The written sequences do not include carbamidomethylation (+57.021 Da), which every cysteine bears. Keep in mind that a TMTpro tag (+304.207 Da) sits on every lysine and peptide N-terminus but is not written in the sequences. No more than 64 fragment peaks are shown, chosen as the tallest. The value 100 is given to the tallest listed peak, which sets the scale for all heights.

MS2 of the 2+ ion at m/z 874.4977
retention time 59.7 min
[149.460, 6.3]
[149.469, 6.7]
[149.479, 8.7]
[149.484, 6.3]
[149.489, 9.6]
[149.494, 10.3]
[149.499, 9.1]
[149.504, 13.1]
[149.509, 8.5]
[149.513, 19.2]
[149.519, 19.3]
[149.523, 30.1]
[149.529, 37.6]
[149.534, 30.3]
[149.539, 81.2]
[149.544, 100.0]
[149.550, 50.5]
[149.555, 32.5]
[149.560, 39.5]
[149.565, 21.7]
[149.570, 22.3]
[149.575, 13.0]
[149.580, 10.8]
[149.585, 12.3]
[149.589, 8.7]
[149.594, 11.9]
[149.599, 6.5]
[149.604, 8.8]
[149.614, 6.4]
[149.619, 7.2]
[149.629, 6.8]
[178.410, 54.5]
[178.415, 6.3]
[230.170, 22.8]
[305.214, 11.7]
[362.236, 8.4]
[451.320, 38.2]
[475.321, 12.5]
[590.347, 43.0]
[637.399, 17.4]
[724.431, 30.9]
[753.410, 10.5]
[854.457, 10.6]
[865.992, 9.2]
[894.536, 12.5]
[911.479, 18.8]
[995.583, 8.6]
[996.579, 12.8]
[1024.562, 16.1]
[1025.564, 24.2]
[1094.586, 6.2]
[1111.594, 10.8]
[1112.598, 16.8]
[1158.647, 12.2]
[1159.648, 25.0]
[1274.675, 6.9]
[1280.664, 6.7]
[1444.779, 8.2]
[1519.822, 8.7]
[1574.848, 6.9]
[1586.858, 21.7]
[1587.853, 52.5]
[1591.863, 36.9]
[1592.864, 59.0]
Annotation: y1 = 451.32, y2 = 637.40, y3 = 724.43, y5 = 894.54, y6 = 995.58, y7 = 1158.65, b1 = 362.24, b2 = 475.32, b3 = 590.35, b4 = 753.41, b5 = 854.46, b6 = 911.48, b7 = 1024.56, b8 = 1111.59, whole tag = 305.21
Candidates:
1. GLDYTGISWK	0.99
Mass error: +0.4 ppm
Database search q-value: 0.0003
From protein: Xaa-Pro aminopeptidase 1 (XPNPEP1, Q9NQW7)
Species: Homo sapiens
Neutral mass: 1746.981 Da
Specificity: one end was not made by the enzyme
Residues whose order the peaks leave open: none

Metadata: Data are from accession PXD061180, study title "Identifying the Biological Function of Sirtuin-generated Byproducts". This one is from Homo sapiens. Sample conditions: strain: HCT116; material: cell lysate; extract: soluble fraction after 48-58 °C heat gradient; multiplexed treatments: water control, O-acetyl-ADP-ribose, ADP-ribose, nicotinamide, NAD, AMP (1 mM each). Cleaved with trypsin. Fragmentation: HCD; instrument: Orbitrap Fusion Lumos.